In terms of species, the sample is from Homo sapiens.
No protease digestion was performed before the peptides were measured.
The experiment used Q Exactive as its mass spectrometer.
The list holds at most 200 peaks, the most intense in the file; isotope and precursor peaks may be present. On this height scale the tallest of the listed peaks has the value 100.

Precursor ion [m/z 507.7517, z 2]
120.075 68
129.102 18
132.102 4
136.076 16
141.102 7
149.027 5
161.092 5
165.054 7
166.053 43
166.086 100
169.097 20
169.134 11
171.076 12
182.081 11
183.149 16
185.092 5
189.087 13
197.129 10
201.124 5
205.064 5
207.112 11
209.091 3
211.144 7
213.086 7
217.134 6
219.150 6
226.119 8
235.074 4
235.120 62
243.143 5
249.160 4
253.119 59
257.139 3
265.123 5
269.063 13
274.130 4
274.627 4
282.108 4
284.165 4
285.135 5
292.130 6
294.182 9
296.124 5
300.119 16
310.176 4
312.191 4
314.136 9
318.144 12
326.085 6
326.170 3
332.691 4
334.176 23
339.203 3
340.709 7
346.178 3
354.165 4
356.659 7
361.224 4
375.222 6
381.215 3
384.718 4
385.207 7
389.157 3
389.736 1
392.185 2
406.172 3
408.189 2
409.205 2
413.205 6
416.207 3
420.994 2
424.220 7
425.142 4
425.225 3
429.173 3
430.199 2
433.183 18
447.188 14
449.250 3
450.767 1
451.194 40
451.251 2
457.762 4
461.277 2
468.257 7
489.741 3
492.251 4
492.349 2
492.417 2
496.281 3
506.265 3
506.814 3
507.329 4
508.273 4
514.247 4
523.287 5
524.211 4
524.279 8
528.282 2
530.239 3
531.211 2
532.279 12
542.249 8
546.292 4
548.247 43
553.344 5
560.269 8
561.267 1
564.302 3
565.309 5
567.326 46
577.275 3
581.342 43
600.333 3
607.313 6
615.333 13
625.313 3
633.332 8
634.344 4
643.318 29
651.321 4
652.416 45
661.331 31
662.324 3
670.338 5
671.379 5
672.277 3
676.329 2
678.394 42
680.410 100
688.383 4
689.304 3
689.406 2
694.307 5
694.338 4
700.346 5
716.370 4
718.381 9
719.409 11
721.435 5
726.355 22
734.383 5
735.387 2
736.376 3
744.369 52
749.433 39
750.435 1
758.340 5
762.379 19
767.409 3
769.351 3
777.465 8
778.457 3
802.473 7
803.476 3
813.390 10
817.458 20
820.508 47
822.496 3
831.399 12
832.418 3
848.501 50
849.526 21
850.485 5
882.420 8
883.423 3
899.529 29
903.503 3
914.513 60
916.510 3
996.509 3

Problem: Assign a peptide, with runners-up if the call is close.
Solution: HPTDPLTSF
Conf.: 99%
Close rivals: n/a

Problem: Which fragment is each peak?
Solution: y1 = 166.086, b2 = 235.120, y2 = 253.119, b5^2+ = 274.627, int PLT-18 = 294.182, int PTD-18 = 296.124, int PLT = 312.191, int PTD = 314.136, int DPL = 326.170, y3 = 354.165, b8-18^2+ = 416.207, b4-18 = 433.183, b4 = 451.194, b5-18 = 530.239, y5-18 = 546.292, b5 = 548.247, y5 = 564.302, a6 = 633.332, b6-18 = 643.318, b6 = 661.331, a7 = 734.383, a7 M+1 = 735.387, b7-18 = 744.369, b7 = 762.379, b8-18 = 831.399
Likely also present: VPVRDIPAF [z=2] - b2 = 197.129, y3 = 334.176, b5 = 567.326, b6 = 680.410, b7 = 777.465, y7 = 817.458, b8 = 848.501, y8 = 914.513